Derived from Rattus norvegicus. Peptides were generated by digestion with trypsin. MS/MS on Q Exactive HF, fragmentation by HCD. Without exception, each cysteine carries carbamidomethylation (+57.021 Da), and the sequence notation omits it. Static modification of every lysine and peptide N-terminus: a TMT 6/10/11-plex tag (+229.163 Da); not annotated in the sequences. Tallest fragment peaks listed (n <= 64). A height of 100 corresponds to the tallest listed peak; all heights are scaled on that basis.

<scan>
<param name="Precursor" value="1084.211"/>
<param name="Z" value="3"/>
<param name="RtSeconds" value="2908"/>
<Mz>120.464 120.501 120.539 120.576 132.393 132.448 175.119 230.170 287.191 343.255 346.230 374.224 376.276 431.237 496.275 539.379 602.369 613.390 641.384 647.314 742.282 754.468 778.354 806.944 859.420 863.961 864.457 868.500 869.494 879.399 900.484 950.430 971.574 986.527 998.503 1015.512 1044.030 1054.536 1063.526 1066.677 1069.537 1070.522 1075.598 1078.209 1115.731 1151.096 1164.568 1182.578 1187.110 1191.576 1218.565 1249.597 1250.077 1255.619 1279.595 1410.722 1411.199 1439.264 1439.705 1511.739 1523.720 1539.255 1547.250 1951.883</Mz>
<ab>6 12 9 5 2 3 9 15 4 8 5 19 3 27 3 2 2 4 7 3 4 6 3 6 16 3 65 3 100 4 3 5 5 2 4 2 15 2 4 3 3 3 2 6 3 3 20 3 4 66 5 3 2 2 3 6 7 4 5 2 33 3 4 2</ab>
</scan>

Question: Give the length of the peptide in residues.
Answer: Length: 25 residues.

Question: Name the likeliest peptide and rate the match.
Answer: GSPGLLDPCEKDPFDTLATMTDQQR 99%

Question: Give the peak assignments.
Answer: 175.12 y1, 230.17 intact tag, 287.19 b1, 346.23 a2, 374.22 b2, 431.24 y3, 496.28 internal PGLLD, 613.39 a5, 641.38 b5, 647.31 y5, 754.47 b6, 778.35 y6, 806.94 b11^2+, 859.42 internal PCEKD, 864.46 b12^2+, 869.49 b7, 879.40 y7, 950.43 y8, 998.50 y15^2+, 1044.03 b15^2+, 1063.53 y9, 1078.21 parent-H2O^3+, 1151.10 b17^2+, 1164.57 y10, 1191.58 y18^2+, 1255.62 b10, 1279.60 y11, 1523.72 y13

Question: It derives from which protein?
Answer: Zinc finger RNA-binding protein (Zfr, A0A8L2RAI7), residues 991 to 1015.

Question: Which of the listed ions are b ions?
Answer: b1, b2, b5, b6, b7, b10, b11, b12, b15 and b17.

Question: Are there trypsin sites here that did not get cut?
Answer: 1; cleavage was missed after K11.

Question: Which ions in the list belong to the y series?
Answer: y1, y3, y5, y6, y7, y8, y9, y10, y11, y13, y15 and y18.